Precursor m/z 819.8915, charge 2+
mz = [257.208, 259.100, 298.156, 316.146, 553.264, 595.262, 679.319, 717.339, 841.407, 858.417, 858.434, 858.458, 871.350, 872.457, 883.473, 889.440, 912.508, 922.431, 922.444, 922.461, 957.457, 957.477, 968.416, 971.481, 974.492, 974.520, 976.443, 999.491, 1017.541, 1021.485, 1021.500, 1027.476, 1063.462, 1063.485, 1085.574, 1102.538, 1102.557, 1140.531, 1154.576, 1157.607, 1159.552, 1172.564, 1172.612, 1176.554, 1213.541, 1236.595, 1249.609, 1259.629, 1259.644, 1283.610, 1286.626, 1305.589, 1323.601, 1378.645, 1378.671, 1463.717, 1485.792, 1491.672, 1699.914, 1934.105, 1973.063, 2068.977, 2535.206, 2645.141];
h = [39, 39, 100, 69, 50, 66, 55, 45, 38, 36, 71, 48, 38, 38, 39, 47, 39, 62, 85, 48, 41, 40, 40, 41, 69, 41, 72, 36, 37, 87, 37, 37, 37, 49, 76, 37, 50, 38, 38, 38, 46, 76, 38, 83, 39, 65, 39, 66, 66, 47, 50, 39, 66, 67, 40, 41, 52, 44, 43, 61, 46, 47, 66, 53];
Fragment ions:
y(7): 922.431
y(8): 1021.500
y(10): 1236.595
y(11): 1323.601
b(3): 316.146
b(7): 717.339
b(9): 974.492
b(10): 1102.557
b(11): 1249.609
b(12): 1378.645
b(13): 1491.672
y(7)-64: 858.434
y(9)-64: 1085.574
y(11)-64: 1259.629
y(11)-18: 1305.589
b(9)-17: 957.457
a(13): 1463.717
Best match: DSLSSQVRTQM(+15.99)ELE
How sure: firm, 99%
Molecular formula: C65H111N19O28S
Bonds covered: 9 of 13
Protein's organism: Homo sapiens
Residues the ladder does not order: D1-L3, S5-Q6, R8-T9

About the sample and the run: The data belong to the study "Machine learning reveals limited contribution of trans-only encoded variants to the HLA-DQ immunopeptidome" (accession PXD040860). The biological source of the sample is Homo sapiens. The sample: run type: fraction series; strain: IHW09013; material: HLA-homozygous B lymphoblastoid cells; medium: RPMI with 15% fetal bovine serum and sodium pyruvate; extract: HLA-DQ-bound peptides (SPVL3 antibody affinity eluate); fraction: RP-HPLC fraction 21. Enzyme field: none; sample not digested. Instrument: TripleTOF 5600.